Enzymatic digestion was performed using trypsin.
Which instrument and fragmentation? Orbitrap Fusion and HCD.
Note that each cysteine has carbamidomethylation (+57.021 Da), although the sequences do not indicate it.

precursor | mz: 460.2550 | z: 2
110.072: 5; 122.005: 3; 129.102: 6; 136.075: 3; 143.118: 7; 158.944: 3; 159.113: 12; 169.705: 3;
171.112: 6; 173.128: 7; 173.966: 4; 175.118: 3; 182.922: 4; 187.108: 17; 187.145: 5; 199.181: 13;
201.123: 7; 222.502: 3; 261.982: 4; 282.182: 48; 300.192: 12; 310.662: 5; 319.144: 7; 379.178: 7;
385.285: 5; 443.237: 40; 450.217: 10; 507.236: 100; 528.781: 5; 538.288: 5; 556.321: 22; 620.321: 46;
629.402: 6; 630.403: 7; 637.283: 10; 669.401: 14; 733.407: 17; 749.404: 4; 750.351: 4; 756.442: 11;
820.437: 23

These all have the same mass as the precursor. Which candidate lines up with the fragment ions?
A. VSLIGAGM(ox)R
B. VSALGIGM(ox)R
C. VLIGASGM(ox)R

Choice A, VSLIGAGM(ox)R. The number of matched b and y ions is 10 for A, 5 for B and 3 for C.

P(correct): 99%
Explained peaks: internal IG-CO = 143.118; a2 = 159.113; internal IG = 171.112; internal SL-CO = 173.128; y1 = 175.118; b2 = 187.108; internal SL = 201.123; b3-H2O = 282.182; b3 = 300.192; y6^2 = 310.662; y3 = 379.178; y5-CH4SO = 443.237; y4 = 450.217; y5 = 507.236; y6-CH4SO = 556.321; y6 = 620.321; y7-CH4SO = 669.401; y7 = 733.407; y8-CH4SO = 756.442; y8 = 820.437